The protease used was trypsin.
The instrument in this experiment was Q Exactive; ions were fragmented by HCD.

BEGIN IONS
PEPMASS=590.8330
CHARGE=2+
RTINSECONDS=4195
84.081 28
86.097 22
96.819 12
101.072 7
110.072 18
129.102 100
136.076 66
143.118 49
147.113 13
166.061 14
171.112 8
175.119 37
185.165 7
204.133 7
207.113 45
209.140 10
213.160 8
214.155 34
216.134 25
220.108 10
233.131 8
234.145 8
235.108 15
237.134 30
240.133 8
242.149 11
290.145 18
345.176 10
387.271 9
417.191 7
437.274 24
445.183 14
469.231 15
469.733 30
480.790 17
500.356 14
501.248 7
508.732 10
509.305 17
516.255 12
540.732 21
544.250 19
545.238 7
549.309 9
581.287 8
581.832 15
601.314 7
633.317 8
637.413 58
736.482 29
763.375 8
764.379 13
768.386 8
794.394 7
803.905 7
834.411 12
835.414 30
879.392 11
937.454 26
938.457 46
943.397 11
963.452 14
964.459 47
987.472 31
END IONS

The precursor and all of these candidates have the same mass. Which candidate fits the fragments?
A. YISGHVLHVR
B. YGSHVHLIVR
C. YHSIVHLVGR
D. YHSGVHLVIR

Answer: B
Count the b and y ions that match: 2 for A, 11 for B, 3 for C and 9 for D.

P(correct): 0.99
Interpreted peaks: 86.097 immonium L/I | 110.072 immonium H | 136.076 immonium Y | 175.119 y1 | 387.271 y3 | 437.274 y7^2+ | 445.183 b4 | 480.790 y8^2+ | 500.356 y4 | 509.305 y9^2+ | 516.255 a5 | 544.250 b5 | 581.832 prec-H2O^2+ | 637.413 y5 | 736.482 y6 | 794.394 b7